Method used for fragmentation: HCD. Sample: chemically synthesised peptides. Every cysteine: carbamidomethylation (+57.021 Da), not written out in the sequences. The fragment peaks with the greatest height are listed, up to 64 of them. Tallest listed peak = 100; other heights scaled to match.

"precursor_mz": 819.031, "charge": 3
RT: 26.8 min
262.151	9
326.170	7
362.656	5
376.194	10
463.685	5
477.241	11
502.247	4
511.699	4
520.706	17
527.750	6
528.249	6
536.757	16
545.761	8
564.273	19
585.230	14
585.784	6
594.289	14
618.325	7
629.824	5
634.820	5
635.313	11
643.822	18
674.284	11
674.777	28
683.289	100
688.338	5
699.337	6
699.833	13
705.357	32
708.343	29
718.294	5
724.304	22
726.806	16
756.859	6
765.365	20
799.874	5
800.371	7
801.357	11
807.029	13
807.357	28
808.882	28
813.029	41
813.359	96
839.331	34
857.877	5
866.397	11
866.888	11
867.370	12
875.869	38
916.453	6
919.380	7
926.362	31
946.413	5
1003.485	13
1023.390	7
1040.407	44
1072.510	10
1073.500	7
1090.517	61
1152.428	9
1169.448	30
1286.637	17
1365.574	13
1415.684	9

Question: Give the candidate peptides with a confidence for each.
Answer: KLDFNSPGGSSPVENSDCSTNSR, probability 0.99

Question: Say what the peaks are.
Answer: 262.151: y(2), 376.194: y(3), 477.241: y(4), 564.273: y(5), 724.304: y(6), 362.656: y(6)²⁺, 839.331: y(7), 926.362: y(8), 463.685: y(8)²⁺, 1040.407: y(9), 520.706: y(9)²⁺, 1169.448: y(10), 585.230: y(10)²⁺, 1365.574: y(12), 683.289: y(12)²⁺, 726.806: y(13)²⁺, 875.869: y(17)²⁺, 919.380: y(18)²⁺, 618.325: b(5), 705.357: b(6), 916.453: b(9), 1003.485: b(10), 502.247: b(10)²⁺, 1090.517: b(11), 545.761: b(11)²⁺, 594.289: b(12)²⁺, 1286.637: b(13), 643.822: b(13)²⁺, 1415.684: b(14), 708.343: b(14)²⁺, 765.365: b(15)²⁺, 808.882: b(16)²⁺, 866.397: b(17)²⁺, 946.413: b(18)²⁺, 511.699: y(9)-H2O²⁺, 1152.428: y(10)-NH3, 674.284: y(12)-H2O²⁺, 674.777: y(12)-NH3²⁺, 718.294: y(13)-NH3²⁺, 1072.510: b(11)-H2O, 536.757: b(11)-H2O²⁺, 634.820: b(13)-H2O²⁺, 635.313: b(13)-NH3²⁺, 699.337: b(14)-H2O²⁺, 699.833: b(14)-NH3²⁺, 756.859: b(15)-NH3²⁺, 799.874: b(16)-H2O²⁺, 800.371: b(16)-NH3²⁺, 857.877: b(17)-NH3²⁺, 813.029: precursor-H2O³⁺, 813.359: precursor-NH3³⁺, 326.170: int(PVE)

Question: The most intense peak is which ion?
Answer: That's y(12)²⁺ at m/z 683.289, in other words the last 12 residues (PVENSDCSTNSR), charge 2+.

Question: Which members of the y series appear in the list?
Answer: y2, y3, y4, y5, y6, y7, y8, y9, y10, y12, y13, y17 and y18.

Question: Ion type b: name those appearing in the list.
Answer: b5, b6, b9, b10, b11, b12, b13, b14, b15, b16, b17 and b18.